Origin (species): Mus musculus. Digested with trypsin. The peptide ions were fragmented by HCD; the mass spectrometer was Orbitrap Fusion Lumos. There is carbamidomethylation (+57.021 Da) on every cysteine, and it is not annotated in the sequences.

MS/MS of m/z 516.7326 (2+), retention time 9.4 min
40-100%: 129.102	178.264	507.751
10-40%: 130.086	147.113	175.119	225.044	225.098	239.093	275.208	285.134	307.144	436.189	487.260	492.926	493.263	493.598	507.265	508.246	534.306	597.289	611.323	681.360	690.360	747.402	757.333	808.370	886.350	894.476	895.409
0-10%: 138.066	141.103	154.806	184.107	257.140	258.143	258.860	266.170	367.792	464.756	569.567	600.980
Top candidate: HSMLQECK
Estimated probability: 0.99
Competing matches: nothing close
PTMs: only the fixed ones | Molecular formula: C41H69N13O14S2 | Monoisotopic mass: 1031.4528 Da | Precursor error: -2.1 ppm | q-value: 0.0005 | Source protein: Synaptonemal complex central element protein 1 (Syce1, Q9D495) | Organism: Mus musculus
Peak identities: 129.102 [y1-H2O], 130.086 [y1-NH3], 147.113 [y1], 225.098 [b2], 307.144 [y2], 436.189 [y3], 597.289 [b5], 808.370 [y6], 886.350 [b7], 895.409 [y7]